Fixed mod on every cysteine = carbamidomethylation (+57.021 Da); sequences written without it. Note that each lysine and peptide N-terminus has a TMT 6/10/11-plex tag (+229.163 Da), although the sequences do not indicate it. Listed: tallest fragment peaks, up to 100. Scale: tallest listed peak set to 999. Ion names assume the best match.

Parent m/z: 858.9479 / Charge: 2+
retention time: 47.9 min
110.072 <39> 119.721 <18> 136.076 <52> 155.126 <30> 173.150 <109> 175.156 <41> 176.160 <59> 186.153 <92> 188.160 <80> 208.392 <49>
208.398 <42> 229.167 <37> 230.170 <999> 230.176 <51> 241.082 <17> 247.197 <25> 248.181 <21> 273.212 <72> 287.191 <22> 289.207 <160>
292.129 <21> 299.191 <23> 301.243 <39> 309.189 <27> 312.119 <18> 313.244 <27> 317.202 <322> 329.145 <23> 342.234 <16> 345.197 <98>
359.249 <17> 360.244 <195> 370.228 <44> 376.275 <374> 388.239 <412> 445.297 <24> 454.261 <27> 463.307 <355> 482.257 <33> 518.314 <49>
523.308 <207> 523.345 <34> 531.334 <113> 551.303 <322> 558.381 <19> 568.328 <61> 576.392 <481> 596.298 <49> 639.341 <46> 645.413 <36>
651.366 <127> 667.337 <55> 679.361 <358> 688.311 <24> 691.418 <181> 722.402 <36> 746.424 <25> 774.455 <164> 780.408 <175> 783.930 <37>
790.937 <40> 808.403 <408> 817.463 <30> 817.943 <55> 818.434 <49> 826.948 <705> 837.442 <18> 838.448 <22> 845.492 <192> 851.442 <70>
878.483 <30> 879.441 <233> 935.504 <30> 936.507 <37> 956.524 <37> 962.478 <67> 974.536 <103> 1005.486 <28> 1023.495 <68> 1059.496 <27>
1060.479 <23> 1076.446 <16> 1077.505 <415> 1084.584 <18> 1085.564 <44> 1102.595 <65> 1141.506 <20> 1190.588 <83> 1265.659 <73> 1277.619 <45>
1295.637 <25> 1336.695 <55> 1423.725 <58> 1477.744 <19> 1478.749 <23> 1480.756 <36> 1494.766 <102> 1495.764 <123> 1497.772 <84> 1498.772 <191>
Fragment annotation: 136.076 Y immonium; 230.170 whole tag; 289.207 a(1); 292.129 int YQ; 317.202 b(1); 329.145 int QEA; 359.249 y(1)-NH3; 360.244 a(2); 370.228 b(2)-H2O; 376.275 y(1); 388.239 b(2); 445.297 y(2)-H2O; 463.307 y(2); 523.308 a(3); 551.303 b(3); 558.381 y(3)-H2O; 576.392 y(3); 651.366 a(4); 679.361 b(4); 691.418 y(4); 774.455 y(5)-CH4SO; 780.408 a(5); 808.403 b(5); 826.948 precursor-CH4SO²⁺; 838.448 y(5); 845.492 y(6)-CH4SO; 851.442 a(6); 879.441 b(6); 962.478 b(7)-CH4SO; 974.536 y(7)-CH4SO; 1077.505 b(8)-CH4SO; 1102.595 y(8)-CH4SO; 1141.506 b(8); 1190.588 b(9)-CH4SO; 1265.659 y(9)-CH4SO; 1277.619 b(10)-CH4SO; 1336.695 y(10)-CH4SO
Interpretation: SAYQEAM[+15.9949]DISK 0.99
Mods: oxidation on M7
Elemental formula: C68[13C]8H123N15[15N]2O25S
Precursor error: +0.4 ppm
Share of listed intensity explained: 72%
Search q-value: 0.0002
Protein: 14-3-3 protein sigma (SFN, P31947)
Protein's organism: Homo sapiens
Neutral mass: 1715.881 Da
Order taken from the database: none
Looks chimeric with: DHGGALGPEEFK (2+), giving 482.257 b(2); 523.345 y(2); 596.298 b(4); 667.337 b(5); 837.442 b(7); 878.483 y(5); 935.504 y(6)

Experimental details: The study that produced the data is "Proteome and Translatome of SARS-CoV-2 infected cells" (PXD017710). Source organism: Homo sapiens. Recorded for this sample: run type: fraction series; material: cells; fraction: 3. The digestion used trypsin. MS2 spectra: HCD, acquired on Q Exactive HF.